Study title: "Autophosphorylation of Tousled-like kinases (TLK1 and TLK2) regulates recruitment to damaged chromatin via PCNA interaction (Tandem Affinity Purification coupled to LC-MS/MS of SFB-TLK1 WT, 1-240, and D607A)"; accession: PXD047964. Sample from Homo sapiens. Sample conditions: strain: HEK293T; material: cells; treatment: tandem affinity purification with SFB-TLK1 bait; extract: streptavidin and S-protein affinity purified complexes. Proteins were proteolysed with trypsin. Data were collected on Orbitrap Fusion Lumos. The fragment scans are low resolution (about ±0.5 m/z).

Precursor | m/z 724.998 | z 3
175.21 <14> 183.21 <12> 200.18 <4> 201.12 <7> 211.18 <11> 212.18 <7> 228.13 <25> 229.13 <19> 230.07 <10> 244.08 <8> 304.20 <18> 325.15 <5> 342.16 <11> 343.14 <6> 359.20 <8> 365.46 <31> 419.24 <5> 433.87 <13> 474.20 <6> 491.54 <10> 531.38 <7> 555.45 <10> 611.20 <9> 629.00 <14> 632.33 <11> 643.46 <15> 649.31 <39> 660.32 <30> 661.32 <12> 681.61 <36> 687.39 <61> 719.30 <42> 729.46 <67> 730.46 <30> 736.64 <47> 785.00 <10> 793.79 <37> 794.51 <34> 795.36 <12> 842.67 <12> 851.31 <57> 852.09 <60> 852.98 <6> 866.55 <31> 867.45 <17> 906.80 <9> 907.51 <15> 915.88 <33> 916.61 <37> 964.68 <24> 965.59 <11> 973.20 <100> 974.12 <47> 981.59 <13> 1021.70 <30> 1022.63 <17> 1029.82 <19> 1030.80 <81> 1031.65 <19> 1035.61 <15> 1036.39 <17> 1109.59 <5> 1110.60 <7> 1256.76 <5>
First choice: INN(deam)EDN(deam)SQFKDHPTLNER
Estimated confidence: very weak
Other contenders: IN(deam)NEDN(deam)SQFKDHPTLNER [very weak]; INN(deam)EDNSQ(deam)FKDHPTLNER [very weak]; IN(deam)NEDNSQ(deam)FKDHPTLNER [very weak]
The peaks do not settle the modification site.
From protein: Serine/threonine-protein kinase tousled-like 1 (TLK1, Q9UKI8)
Protein's organism: Homo sapiens
Precursor neutral mass: 2171.972 Da
Marked peaks (first sequence):
175.21 <14>(y1) 183.21 <12>(unknown) 200.18 <4>(a2) 201.12 <7>(unknown) 211.18 <11>(b2-NH3) 212.18 <7>(unknown) 228.13 <25>(b2) 229.13 <19>(unknown) 230.07 <10>(unknown) 244.08 <8>(unknown) 304.20 <18>(y2) 325.15 <5>(b3-H2O) 342.16 <11>(unknown) 343.14 <6>(unknown) 359.20 <8>(unknown) 365.46 <31>(y6^2+) 419.24 <5>(unknown) 433.87 <13>(y7^2+) 474.20 <6>(unknown) 491.54 <10>(y8^2+ or y12^3+) 531.38 <7>(y4) 555.45 <10>(y9^2+) 611.20 <9>(y15^3+) 629.00 <14>(y10^2+) 632.33 <11>(y5) 643.46 <15>(unknown) 649.31 <39>(y16^3+) 660.32 <30>(unknown) 661.32 <12>(unknown) 681.61 <36>(unknown) 687.39 <61>(y17^3+) 719.30 <42>(precursor-H2O^3+) 729.46 <67>(y6) 730.46 <30>(y6 iso1) 736.64 <47>(y12^2+) 785.00 <10>(y13-H2O^2+) 793.79 <37>(y13^2+) 794.51 <34>(unknown) 795.36 <12>(unknown) 842.67 <12>(y14-H2O^2+) 851.31 <57>(y14^2+) 852.09 <60>(unknown) 852.98 <6>(unknown) 866.55 <31>(y7) 867.45 <17>(y7 iso1) 906.80 <9>(unknown) 907.51 <15>(unknown) 915.88 <33>(y15^2+) 916.61 <37>(unknown) 964.68 <24>(y16-H2O^2+ or y8-NH3) 965.59 <11>(unknown) 973.20 <100>(y16^2+) 974.12 <47>(unknown) 981.59 <13>(y8) 1021.70 <30>(unknown) 1022.63 <17>(unknown) 1029.82 <19>(unknown) 1030.80 <81>(y17^2+) 1031.65 <19>(unknown) 1035.61 <15>(unknown) 1036.39 <17>(unknown) 1109.59 <5>(y9) 1110.60 <7>(unknown) 1256.76 <5>(y10)